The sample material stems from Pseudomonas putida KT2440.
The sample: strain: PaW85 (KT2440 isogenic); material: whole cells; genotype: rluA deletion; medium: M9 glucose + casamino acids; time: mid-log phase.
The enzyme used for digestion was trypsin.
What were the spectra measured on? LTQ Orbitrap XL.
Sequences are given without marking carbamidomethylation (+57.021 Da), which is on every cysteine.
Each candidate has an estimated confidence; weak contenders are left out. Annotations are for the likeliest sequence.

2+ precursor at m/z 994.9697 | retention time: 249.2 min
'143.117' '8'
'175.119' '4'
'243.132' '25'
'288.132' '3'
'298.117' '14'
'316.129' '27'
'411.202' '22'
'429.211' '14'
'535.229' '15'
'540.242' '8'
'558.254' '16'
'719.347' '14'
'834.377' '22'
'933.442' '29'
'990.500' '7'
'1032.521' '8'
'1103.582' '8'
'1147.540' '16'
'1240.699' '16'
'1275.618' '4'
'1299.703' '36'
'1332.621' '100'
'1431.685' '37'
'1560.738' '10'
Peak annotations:
- y1, 175.12
- LE internal, 243.13
- a2, 288.13
- b2-H2O, 298.12
- b2, 316.13
- b3-H2O, 411.20
- b3, 429.21
- y4, 535.23
- b4-H2O, 540.24
- b4, 558.25
- y6, 719.35
- y7, 834.38
- y8, 933.44
- y9, 1032.52
- y10, 1147.54
- y12, 1332.62
- y13, 1431.69
- y14, 1560.74
Peptide call: EWLEVGQDVVDAIEACR
Confidence: 99%
Next best: none found
Mods: only the fixed ones | Formula: C85H133N23O30S | Intensity explained: 83% | Backbone bonds with an ion: 11 of 16 | Protein's organism: Pseudomonas putida